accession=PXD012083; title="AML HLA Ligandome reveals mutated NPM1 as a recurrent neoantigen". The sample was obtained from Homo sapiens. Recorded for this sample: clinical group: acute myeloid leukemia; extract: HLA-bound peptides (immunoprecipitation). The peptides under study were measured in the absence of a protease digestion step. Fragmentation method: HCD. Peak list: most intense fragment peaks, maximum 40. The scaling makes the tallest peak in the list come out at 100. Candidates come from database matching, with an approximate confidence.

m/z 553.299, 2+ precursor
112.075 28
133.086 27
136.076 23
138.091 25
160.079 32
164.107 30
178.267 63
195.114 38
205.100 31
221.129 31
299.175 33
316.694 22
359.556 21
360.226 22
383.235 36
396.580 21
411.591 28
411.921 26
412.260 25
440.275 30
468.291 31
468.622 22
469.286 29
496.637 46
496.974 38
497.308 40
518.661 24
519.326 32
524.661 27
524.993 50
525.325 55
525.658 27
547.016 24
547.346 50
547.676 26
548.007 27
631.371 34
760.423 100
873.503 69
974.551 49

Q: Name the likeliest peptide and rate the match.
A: MTIEELLTR
Confidence: confident, 98%

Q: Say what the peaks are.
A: 760.423 y6, 873.503 y7, 974.551 y8, 631.371 y5, 205.100 a2

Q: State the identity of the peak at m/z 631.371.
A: Ion y5 is the peak at m/z 631.371: the last 5 residues (ELLTR), charge 1+.

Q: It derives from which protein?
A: Protein phosphatase 1G (PPM1G, O15355), residues 151 to 159.